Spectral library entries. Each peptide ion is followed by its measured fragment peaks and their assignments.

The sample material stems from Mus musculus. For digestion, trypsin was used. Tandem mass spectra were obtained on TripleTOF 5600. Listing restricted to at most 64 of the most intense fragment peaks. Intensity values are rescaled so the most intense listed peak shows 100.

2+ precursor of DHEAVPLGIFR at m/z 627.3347
104.0523 <26>
110.0723 <35> immonium H
120.0820 <41> immonium F
129.1076 <23>
136.0777 <41>
141.1028 <15>
169.1001 <18>
175.1214 <27> y1
185.1686 <23>
199.1111 <23>
200.1404 <24>
213.1614 <18>
225.0964 <17> a2
235.0970 <21>
236.0653 <26>
252.1421 <29>
253.0925 <100> b2
260.1096 <35>
261.1302 <15>
267.1067 <20>
268.1698 <23> AVP internal
270.1688 <17>
284.1498 <18>
285.1591 <18>
288.2092 <23>
353.2491 <17>
356.1679 <17>
370.1931 <20>
381.2459 <17>
382.1403 <44> b3
392.1784 <17>
409.2207 <23>
435.1687 <32> b4-H2O
453.1765 <29> b4
453.2646 <18>
476.7970 <18>
500.3634 <20>
552.2358 <20> b5
639.3214 <17>
685.3969 <21> y6-NH3
702.3987 <26>
702.4357 <77> y6
727.8957 <23>
784.4857 <35> y7-NH3
784.5082 <35>
801.4819 <23>
801.5223 <17>
855.5018 <20> y8-NH3
855.5431 <55>
872.5319 <31> y8
872.5507 <20>
881.4229 <20>
881.4785 <20>
903.4968 <21>
943.4887 <18>
952.5667 <26>
952.5992 <79>
983.5628 <17> y9-H2O
994.5016 <24>
994.5364 <26>
1001.5497 <29>
1001.5958 <38> y9
1052.6051 <16>
1105.5741 <26>
Confidence in the match: secure

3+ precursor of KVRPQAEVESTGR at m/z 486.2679
102.0553 <25> immonium E
110.0713 <24>
115.0883 <15>
127.0844 <25>
129.1001 <33>
158.0887 <16> y1-NH3
175.1155 <33> y1
198.0852 <12>
201.1251 <12>
211.1086 <11>
212.1020 <11>
213.9039 <14>
215.1126 <19> y2-NH3
226.1101 <23>
226.1230 <12>
228.9258 <100>
232.1387 <20> y2
234.8786 <41>
239.1484 <40>
249.8625 <23>
254.1572 <13>
297.1565 <13>
300.1338 <13>
316.1649 <17> y3-NH3
327.8807 <25>
328.8543 <95>
349.1582 <14>
384.2650 <14> b3
405.1934 <14>
420.2168 <84> y4
453.2875 <15>
505.2341 <14>
506.2764 <21>
518.2275 <13>
549.2385 <15>
549.2622 <39> y5
564.3558 <13>
592.3536 <22> b5-NH3
602.2859 <31>
609.3704 <14> b5
635.3854 <15>
635.4144 <16>
641.3246 <16>
648.3168 <16>
648.3381 <35> y6
652.4194 <17>
652.4512 <14>
653.3599 <12>
663.3804 <15> b6-NH3
664.8381 <16> y12^2
681.3530 <13>
731.4360 <27>
758.3714 <11>
759.3638 <21> y7-H2O
764.4388 <24>
777.3779 <17> y7
781.4611 <24> a7
792.4172 <18> b7-NH3
792.4531 <14>
809.4506 <27> b7
809.4822 <16>
848.4101 <14> y8
1055.4946 <13> y10-H2O
1328.7126 <19> y12
Confidence in the match: secure